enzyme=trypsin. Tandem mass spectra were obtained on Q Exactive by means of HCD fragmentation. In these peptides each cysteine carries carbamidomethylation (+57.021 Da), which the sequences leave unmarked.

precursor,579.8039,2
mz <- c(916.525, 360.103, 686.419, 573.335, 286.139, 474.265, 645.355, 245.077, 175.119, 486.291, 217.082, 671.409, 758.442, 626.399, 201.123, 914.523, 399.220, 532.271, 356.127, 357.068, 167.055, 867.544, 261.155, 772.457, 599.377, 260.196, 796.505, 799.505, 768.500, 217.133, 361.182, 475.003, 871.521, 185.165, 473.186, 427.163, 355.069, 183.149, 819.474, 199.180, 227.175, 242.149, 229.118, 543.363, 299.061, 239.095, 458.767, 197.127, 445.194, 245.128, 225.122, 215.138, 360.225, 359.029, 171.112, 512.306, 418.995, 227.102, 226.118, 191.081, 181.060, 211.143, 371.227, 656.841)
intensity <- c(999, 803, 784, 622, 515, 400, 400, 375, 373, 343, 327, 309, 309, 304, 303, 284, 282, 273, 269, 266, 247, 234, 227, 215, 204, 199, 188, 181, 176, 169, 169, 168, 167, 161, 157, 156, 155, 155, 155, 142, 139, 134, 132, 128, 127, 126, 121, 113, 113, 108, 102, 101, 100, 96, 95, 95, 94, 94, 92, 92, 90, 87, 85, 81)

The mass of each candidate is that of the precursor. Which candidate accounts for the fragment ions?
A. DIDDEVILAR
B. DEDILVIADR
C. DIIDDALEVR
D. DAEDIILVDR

Candidate B. b and y ions matched: 2 for A, 10 for B, 2 for C and 1 for D.

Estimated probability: 0.99
Fragment matches: 175.119 [y1], 217.082 [a2], 245.077 [b2], 360.103 [b3], 361.182 [y3], 399.220 [internal VIAD], 445.194 [a4], 473.186 [b4], 474.265 [y4], 573.335 [y5], 686.419 [y6], 799.505 [y7], 914.523 [y8]